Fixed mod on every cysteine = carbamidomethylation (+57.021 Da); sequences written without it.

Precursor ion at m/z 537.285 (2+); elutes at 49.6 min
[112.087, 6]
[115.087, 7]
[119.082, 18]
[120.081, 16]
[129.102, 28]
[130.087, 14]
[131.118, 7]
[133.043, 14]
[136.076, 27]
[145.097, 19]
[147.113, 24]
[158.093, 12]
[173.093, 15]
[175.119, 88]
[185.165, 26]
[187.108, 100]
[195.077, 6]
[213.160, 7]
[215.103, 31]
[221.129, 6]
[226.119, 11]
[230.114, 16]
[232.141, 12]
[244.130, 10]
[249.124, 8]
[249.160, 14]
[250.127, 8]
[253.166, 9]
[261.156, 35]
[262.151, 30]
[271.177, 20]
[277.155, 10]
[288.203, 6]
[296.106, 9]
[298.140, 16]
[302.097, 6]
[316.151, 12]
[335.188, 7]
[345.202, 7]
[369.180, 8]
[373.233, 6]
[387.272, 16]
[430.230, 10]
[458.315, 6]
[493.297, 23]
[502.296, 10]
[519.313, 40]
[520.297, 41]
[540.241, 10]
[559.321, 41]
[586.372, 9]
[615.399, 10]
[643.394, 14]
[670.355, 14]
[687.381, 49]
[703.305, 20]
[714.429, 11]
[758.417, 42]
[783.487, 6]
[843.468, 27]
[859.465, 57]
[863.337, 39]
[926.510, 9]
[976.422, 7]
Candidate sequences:
1. DVTAQGDLVR (98%)
Modifications: none | Bond coverage: 7 of 9 | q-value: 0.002
Peak labels:
112.087,immonium R-17
145.097,int TA-28
158.093,y1-17
173.093,int TA
175.119,y1
187.108,a2
215.103,b2
298.140,b3-18
316.151,b3
335.188,y6-18^2+
369.180,b4-18
387.272,y3
502.296,y4
559.321,y5
670.355,y6-17
687.381,y6
758.417,y7
859.465,y8
Further peaks fit a co-eluting peptide: VLCYYDSR [z=2] - b2 213.160, y2 262.151, y4 540.241, y5 703.305, y6 863.337, y7 976.422

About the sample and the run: This one is from Bombyx mori. Sample conditions: material: whole animal; time: egg, freshly laid (white); stage: egg. The protease here was trypsin. Acquisition: HCD on Orbitrap Exploris 480.